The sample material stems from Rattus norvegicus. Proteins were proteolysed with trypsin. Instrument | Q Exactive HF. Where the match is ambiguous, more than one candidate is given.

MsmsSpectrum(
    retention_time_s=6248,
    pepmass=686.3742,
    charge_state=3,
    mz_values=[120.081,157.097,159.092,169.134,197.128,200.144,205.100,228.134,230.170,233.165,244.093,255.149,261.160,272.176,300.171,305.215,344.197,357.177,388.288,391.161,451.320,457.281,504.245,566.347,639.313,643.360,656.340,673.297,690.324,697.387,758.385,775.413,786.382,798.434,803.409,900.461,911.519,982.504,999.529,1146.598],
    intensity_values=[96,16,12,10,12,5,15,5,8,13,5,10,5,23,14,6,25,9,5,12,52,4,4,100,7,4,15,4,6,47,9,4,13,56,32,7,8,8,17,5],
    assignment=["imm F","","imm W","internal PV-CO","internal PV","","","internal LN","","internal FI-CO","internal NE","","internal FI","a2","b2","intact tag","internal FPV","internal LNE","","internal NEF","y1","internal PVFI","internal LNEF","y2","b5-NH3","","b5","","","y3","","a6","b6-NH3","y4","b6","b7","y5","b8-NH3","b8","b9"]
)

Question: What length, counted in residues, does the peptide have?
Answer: A total of 14 residues.

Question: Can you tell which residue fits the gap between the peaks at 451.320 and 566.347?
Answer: Observed difference: 115.027. Matching residue: aspartate (D). Residue mass: 115.027.

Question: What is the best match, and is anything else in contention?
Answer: WLLNEFPVFITMDK(tmtpro)
Est. probability: 99%

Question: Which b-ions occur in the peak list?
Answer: b2, b5, b6, b7, b8 and b9.